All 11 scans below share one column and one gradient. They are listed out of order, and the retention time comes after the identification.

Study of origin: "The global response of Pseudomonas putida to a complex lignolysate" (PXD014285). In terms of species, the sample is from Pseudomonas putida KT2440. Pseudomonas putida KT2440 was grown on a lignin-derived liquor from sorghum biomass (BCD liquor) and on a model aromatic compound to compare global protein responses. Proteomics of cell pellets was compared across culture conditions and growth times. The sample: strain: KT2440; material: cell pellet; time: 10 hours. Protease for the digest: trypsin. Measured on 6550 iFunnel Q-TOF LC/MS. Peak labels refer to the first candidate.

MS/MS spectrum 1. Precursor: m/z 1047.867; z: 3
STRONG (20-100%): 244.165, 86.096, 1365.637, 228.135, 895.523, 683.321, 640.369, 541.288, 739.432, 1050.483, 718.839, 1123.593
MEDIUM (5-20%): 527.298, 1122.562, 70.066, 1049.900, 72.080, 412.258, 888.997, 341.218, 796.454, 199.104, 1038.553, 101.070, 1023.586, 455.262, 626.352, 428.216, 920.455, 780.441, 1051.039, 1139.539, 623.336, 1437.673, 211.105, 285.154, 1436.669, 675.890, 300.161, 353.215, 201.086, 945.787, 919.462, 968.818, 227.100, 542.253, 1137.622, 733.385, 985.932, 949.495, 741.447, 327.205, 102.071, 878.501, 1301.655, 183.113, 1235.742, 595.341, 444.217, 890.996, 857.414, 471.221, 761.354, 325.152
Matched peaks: 244.17 (y2 +PK); 733.39 (y7); 919.46 (y9 +GE); 1139.54 (y11 +GY); 1365.64 (y13 +PE); 683.32 (y13²⁺); 1436.67 (y14 +A); 718.84 (y14²⁺); 228.14 (b2 +IN); 341.22 (b3 +I); 412.26 (b4 +A); 541.29 (b5 +E); 640.37 (b6 +V); 739.43 (b7 +V); 796.45 (b8 +G); 895.52 (b9 +V); 1023.59 (b10 +Q); 1235.74 (b12 +VI); 285.15 (y6-NH3²⁺); 211.11 (b2-NH3); 623.34 (b6-NH3); 878.50 (b9-NH3); 201.09 (int AE); 327.21 (int VQV); 428.22 (int NIAE); 455.26 (int QVIN); 471.22 (int NLDQ); 70.07 (P immonium); 72.08 (V immonium); 86.10 (L/I immonium); 101.07 (Q immonium); 1437.67 (y14 M+1)
Peptide: INIAEVVGVQVINLDQAPEGYGEFDAGVPK
Est. probability: 0.99
Retention time: 67.3 min

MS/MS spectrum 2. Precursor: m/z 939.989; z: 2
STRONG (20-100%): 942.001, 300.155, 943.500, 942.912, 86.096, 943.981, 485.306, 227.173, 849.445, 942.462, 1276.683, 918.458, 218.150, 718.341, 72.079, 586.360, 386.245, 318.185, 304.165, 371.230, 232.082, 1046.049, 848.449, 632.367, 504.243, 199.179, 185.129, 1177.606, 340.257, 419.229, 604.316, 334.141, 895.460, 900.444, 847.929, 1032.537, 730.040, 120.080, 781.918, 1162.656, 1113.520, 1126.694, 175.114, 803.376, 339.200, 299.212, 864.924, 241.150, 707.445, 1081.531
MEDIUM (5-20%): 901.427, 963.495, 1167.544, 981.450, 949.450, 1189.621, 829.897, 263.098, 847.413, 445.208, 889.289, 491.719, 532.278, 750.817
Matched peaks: 218.15 (y2 +AK); 485.31 (y5 +PGL); 632.37 (y6 +F); 848.45 (y8 +TD); 1276.68 (y12); 847.93 (y16²⁺); 185.13 (b2 +LA); 300.16 (b3 +D); 504.24 (b5 +FG); 718.34 (b7 +VD); 918.46 (b9 +SL); 371.23 (y4-NH3); 781.92 (y15-NH3²⁺); 900.44 (b9-H2O); 304.17 (int FGV); 334.14 (int ADF); 339.20 (int PGLA); 72.08 (V immonium); 86.10 (L/I immonium); 120.08 (F immonium)
Peptide: LADFGVDSLITDFPGLAK
Est. probability: 0.99
Retention time: 63.7 min

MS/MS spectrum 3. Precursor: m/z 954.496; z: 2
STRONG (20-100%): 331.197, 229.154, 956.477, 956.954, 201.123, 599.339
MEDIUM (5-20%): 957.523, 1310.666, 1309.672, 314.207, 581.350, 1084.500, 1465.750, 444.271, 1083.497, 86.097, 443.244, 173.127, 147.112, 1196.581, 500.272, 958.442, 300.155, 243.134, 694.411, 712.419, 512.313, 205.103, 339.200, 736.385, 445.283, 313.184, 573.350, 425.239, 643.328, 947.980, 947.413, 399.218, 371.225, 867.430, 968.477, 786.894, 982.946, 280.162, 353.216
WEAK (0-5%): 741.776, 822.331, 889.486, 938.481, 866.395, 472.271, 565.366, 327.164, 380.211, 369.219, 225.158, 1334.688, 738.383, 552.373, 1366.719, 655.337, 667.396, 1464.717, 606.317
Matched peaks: 147.11 (y1 +K); 331.20 (y3 +PS); 736.39 (y6 +YEI); 867.43 (y7 +M); 968.48 (y8 +T); 1083.50 (y9 +D); 1196.58 (y10 +L); 1309.67 (y11 +L); 655.34 (y11²⁺); 1465.75 (y13 +GV); 201.12 (b2 +SI); 314.21 (b3 +L); 443.24 (b4 +E); 500.27 (b5 +G); 599.34 (b6 +V); 712.42 (b7 +L); 1464.72 (b13); 313.18 (y3-H2O); 425.24 (b4-H2O); 694.41 (b7-H2O); 173.13 (a2); 243.13 (int LE); 300.16 (int LEG); 86.10 (L/I immonium); 1084.50 (y9 M+1); 1310.67 (y11 M+1)
Peptide: SILEGVLLDTMYEIPSK
Est. probability: 0.99
Retention time: 60.5 min

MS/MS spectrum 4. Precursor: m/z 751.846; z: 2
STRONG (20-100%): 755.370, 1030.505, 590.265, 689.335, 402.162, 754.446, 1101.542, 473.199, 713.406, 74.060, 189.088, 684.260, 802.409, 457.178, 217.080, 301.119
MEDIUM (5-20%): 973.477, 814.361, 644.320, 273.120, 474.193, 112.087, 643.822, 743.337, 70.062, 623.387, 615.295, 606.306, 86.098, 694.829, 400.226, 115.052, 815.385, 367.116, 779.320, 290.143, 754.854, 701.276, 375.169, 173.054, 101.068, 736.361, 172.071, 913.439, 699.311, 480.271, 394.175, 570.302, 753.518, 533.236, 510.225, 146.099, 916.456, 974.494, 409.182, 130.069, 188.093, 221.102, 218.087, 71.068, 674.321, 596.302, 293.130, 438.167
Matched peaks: 290.14 (y2 +DR); 533.24 (y4 +GW); 590.27 (y5 +G); 689.34 (y6 +V); 802.41 (y7 +I); 916.46 (y8 +N); 973.48 (y9 +G); 1030.51 (y10 +G); 1101.54 (y11 +A); 615.30 (y12²⁺ +Q); 643.82 (y13²⁺ +G); 217.08 (b2 +TD); 402.16 (b4 +GQ); 473.20 (b5 +A); 701.28 (b8 +GGN); 814.36 (b9 +I); 913.44 (b10 +V); 273.12 (y2-NH3); 606.31 (y12-H2O²⁺); 684.26 (b8-NH3); 74.06 (a1); 189.09 (a2); 743.34 (prec-NH3²⁺); 172.07 (int GN); 173.05 (int DG); 86.10 (L/I immonium); 112.09 (R-NH3 immonium); 644.32 (y13²⁺ M+1)
Peptide: TDGQAGGNIVGGWDR
Est. probability: 0.99
Retention time: 8.7 min

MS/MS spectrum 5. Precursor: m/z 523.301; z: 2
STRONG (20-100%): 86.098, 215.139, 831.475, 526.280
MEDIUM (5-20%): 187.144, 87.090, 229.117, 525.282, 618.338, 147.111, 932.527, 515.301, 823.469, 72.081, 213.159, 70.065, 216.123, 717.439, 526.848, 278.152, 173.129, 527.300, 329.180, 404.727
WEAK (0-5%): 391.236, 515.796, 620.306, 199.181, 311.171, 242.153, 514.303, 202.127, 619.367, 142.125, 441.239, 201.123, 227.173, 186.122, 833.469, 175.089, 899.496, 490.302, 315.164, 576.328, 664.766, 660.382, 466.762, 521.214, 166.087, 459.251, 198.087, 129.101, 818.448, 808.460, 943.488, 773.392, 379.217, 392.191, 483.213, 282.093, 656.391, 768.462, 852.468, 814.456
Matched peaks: 147.11 (y1 +K); 278.15 (y2 +M); 391.24 (y3 +I); 490.30 (y4 +V); 717.44 (y6 +VQ); 831.48 (y7 +N); 932.53 (y8 +T); 466.76 (y8²⁺); 215.14 (b2 +IT); 329.18 (b3 +N); 768.46 (b7); 899.50 (b8 +M); 129.10 (y1-H2O); 814.46 (y7-NH3); 311.17 (b3-H2O); 187.14 (a2); 514.30 (prec-H2O²⁺); 213.16 (int VI); 315.16 (int TNV); 72.08 (V immonium); 86.10 (L/I immonium)
Peptide: ITNVQVIMK
Est. probability: 0.99
Retention time: 10.0 min

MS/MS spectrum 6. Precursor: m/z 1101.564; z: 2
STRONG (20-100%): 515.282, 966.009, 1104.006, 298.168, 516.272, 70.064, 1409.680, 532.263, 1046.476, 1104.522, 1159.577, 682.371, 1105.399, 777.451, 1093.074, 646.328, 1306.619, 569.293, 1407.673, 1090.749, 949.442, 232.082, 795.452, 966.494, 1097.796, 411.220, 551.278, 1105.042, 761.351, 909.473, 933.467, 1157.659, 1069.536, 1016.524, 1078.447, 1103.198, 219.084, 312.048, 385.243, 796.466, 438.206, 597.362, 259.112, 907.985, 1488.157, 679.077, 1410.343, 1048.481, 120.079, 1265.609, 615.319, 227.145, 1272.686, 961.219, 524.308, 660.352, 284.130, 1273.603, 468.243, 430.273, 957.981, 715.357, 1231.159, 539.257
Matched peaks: 515.28 (y5); 646.33 (y6 +M); 761.35 (y7 +D); 1046.48 (y10 +DGL); 1159.58 (y11 +I); 1306.62 (y12 +F); 1407.67 (y13 +T); 966.01 (y18²⁺); 1016.52 (y19²⁺ +T); 569.29 (b6); 682.37 (b7 +L); 795.45 (b8 +L); 551.28 (b6-H2O); 777.45 (b8-H2O); 1093.07 (prec-NH3²⁺); 524.31 (int PEALL); 70.06 (P immonium); 120.08 (F immonium)
Peptide: GITPEALLTFIDGLDMPAEAK
Est. probability: 0.99
Retention time: 82.3 min

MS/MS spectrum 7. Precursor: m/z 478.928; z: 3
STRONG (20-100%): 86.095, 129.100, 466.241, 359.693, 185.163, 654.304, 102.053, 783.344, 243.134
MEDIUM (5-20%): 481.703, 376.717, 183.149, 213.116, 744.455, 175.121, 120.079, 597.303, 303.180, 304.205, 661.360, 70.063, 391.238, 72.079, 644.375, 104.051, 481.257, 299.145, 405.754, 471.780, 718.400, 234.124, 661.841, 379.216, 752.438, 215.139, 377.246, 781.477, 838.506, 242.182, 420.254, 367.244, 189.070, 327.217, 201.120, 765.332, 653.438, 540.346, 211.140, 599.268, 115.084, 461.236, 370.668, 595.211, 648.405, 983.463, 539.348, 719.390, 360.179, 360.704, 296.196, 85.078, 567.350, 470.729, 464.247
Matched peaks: 175.12 (y1 +R); 303.18 (y2 +Q); 466.24 (y3 +Y); 299.15 (y4²⁺ +M); 654.30 (y5 +G); 783.34 (y6 +E); 983.46 (y8 +SL); 597.30 (y10²⁺ +PI); 661.36 (y11²⁺ +K); 242.18 (b2 +IK); 539.35 (b5 +PIS); 781.48 (b7 +LE); 391.24 (b7²⁺); 838.51 (b8 +G); 765.33 (y6-H2O); 70.06 (P immonium); 86.10 (L/I immonium); 104.05 (M immonium)
Peptide: IKPISLEGMYQR
Est. probability: 0.98
Retention time: 17.2 min

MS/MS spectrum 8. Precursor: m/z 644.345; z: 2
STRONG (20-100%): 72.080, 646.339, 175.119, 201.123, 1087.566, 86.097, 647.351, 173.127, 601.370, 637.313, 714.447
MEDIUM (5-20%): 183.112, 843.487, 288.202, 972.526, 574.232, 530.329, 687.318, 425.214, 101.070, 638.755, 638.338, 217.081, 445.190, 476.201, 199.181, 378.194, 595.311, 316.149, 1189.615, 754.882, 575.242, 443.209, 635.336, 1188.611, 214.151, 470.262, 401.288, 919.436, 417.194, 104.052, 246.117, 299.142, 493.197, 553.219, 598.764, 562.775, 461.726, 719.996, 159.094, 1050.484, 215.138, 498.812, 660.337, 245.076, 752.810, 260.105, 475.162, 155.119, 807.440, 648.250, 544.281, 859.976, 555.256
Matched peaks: 175.12 (y1 +R); 288.20 (y2 +I); 401.29 (y3 +L); 530.33 (y4 +E); 601.37 (y5 +A); 714.45 (y6 +L); 843.49 (y7 +E); 972.53 (y8 +E); 1087.57 (y9 +D); 544.28 (y9²⁺); 1188.61 (y10 +T); 201.12 (b2 +VT); 316.15 (b3 +D); 445.19 (b4 +E); 574.23 (b5 +E); 687.32 (b6 +L); 183.11 (b2-H2O); 173.13 (a2); 417.19 (a4); 635.34 (prec-H2O²⁺); 217.08 (int TD); 245.08 (int DE); 443.21 (int EELA); 475.16 (int TDEE); 72.08 (V immonium); 86.10 (L/I immonium); 1189.62 (y10 M+1)
Peptide: VTDEELAELIR
Est. probability: 0.90
Retention time: 26.6 min

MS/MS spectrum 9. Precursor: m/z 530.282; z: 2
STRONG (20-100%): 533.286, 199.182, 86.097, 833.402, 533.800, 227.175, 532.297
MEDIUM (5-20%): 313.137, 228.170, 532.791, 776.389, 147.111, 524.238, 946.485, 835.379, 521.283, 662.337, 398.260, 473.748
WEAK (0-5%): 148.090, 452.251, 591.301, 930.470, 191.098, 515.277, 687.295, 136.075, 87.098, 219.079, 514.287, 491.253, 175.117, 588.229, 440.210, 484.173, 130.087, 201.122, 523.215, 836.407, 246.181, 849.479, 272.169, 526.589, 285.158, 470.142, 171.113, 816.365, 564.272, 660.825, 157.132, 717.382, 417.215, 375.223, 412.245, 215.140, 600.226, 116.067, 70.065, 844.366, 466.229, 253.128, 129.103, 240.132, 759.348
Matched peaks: 147.11 (y1 +K); 246.18 (y2 +V); 375.22 (y3 +E); 591.30 (y5 +TD); 662.34 (y6 +A); 776.39 (y7 +N); 833.40 (y8 +G); 946.49 (y9 +I); 473.75 (y9²⁺); 227.18 (b2 +II); 129.10 (y1-H2O); 130.09 (y1-NH3); 228.17 (y2-H2O); 759.35 (y7-NH3); 816.37 (y8-NH3); 452.25 (b5-NH3); 199.18 (a2); 521.28 (prec-H2O²⁺); 171.11 (int IG); 285.16 (int IGN); 86.10 (L/I immonium)
Peptide: IIGNATDEVK
Est. probability: 0.99
Retention time: 5.4 min

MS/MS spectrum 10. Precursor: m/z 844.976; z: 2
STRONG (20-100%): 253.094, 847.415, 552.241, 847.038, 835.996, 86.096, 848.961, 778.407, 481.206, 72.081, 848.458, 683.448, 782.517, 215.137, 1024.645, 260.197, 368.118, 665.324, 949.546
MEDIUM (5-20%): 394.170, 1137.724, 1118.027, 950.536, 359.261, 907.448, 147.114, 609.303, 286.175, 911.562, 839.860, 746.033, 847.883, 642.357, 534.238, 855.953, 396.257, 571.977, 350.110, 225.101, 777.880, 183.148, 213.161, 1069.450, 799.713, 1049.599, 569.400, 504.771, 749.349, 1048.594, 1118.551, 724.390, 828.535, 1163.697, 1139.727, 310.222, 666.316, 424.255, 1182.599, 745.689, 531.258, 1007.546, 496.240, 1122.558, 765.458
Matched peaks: 147.11 (y1 +K); 260.20 (y2 +I); 359.26 (y3 +V); 569.40 (y5 +PL); 683.45 (y6 +N); 782.52 (y7 +V); 911.56 (y8 +E); 1024.65 (y9 +L); 1137.72 (y10 +L); 253.09 (b2 +DH); 368.12 (b3 +D); 481.21 (b4 +L); 552.24 (b5 +A); 665.32 (b6 +L); 778.41 (b7 +L); 907.45 (b8 +E); 609.30 (b11²⁺ +VNP); 350.11 (b3-H2O); 534.24 (b5-H2O); 225.10 (a2); 213.16 (int LV); 424.26 (int VNPL); 72.08 (V immonium); 86.10 (L/I immonium)
Peptide: DHDLALLEVNPLVIK
Est. probability: 0.99
Retention time: 51.2 min

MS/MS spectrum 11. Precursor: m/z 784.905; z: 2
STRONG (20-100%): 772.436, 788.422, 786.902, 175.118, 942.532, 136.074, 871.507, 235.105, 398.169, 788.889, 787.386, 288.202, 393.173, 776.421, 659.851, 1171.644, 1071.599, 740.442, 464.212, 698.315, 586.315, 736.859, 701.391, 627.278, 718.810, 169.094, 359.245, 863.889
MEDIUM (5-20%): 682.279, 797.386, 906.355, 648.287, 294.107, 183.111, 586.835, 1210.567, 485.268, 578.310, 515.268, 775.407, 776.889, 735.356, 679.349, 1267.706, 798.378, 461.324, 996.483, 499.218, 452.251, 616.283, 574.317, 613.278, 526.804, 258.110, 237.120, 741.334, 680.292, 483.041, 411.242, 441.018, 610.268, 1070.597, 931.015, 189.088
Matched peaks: 175.12 (y1 +R); 288.20 (y2 +L); 359.25 (y3 +A); 701.39 (y6 +QDV); 772.44 (y7 +A); 871.51 (y8 +V); 942.53 (y9 +A); 1070.60 (y10 +Q); 1171.64 (y11 +T); 586.32 (y11²⁺); 235.11 (b2 +AY); 398.17 (b3 +Y); 499.22 (b4 +T); 627.28 (b5 +Q); 698.32 (b6 +A); 797.39 (b7 +V); 996.48 (b9 +AQ); 1210.57 (b11 +DV); 526.80 (y10-H2O²⁺); 680.29 (b6-H2O); 464.21 (int YTQA); 136.07 (Y immonium)
Peptide: AYYTQAVAQDVALR
Est. probability: 0.99
Retention time: 17.5 min